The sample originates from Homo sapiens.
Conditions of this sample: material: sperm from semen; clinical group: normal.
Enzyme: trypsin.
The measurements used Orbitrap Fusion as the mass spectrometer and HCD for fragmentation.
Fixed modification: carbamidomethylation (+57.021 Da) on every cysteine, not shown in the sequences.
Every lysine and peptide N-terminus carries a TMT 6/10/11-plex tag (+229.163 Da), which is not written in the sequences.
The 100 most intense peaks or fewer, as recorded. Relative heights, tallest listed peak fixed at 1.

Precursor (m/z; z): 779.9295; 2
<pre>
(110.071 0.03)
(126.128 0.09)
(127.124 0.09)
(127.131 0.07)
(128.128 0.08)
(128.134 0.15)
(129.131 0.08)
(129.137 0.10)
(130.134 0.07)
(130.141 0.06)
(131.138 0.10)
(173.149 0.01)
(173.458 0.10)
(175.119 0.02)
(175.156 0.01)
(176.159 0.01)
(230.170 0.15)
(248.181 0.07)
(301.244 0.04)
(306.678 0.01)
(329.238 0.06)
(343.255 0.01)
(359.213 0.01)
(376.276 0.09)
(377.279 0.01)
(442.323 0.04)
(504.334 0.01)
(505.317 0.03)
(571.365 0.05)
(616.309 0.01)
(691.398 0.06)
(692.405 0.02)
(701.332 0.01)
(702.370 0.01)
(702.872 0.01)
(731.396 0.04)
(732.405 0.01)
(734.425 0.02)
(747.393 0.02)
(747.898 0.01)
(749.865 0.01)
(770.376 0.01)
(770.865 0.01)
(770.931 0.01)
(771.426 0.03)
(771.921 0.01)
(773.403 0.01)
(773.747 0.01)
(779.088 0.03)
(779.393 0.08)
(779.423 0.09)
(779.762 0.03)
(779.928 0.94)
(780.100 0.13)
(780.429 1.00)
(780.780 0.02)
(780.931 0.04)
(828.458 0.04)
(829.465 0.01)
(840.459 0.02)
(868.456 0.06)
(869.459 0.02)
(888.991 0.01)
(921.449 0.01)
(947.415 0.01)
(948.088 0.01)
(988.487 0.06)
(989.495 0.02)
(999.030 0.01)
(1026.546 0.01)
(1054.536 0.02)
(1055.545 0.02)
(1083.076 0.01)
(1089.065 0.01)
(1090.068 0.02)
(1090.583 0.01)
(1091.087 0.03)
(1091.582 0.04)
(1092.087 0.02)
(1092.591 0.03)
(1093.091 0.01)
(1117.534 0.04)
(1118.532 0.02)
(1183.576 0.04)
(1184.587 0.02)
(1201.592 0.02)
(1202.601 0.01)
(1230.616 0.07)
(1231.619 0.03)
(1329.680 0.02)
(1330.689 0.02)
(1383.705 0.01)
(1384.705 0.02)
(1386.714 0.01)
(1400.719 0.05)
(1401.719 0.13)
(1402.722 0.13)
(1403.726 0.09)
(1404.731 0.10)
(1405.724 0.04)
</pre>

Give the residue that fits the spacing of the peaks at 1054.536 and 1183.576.
The observed gap, 129.040, agrees with the residue mass of glutamate (E), 129.043.

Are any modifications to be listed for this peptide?
None.

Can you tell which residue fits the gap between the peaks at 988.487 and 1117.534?
Subtraction gives 129.047, which matches the residue mass of glutamate (E) (129.043).

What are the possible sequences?
VLECHWEK
Confidence: secure, 99%

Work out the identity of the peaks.
376.276: y1, 505.317: y2, 691.398: y3, 828.458: y4, 988.487: y5, 1117.534: y6, 1230.616: y7, 329.238: b1, 442.323: b2, 571.365: b3, 731.396: b4, 868.456: b5, 1054.536: b6, 1183.576: b7, 301.244: a1, 840.459: a5, 1026.546: a6, 779.928: parent^2, 110.071: H immonium, 230.170: intact tag, 126.128: reporter, 127.124: reporter, 127.131: reporter, 128.128: reporter, 128.134: reporter, 129.131: reporter, 129.137: reporter, 130.134: reporter, 130.141: reporter, 131.138: reporter, 377.279: y1 isotope, 692.405: y3 isotope, 732.405: b4 isotope, 780.429: parent^2 isotope, 780.931: parent^2 2nd isotope, 829.465: y4 isotope, 869.459: b5 isotope, 989.495: y5 isotope, 1055.545: b6 isotope, 1118.532: y6 isotope, 1184.587: b7 isotope, 1231.619: y7 isotope

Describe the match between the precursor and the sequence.
That is an error of +4.2 ppm, since the calculated m/z is 779.9262.

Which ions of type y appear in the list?
y1, y2, y3, y4, y5, y6 and y7.

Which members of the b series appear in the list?
b1, b2, b3, b4, b5, b6 and b7.

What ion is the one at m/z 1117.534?
The identity of the m/z 1117.534 peak is y6: the last 6 residues (ECHWEK), charge 1+.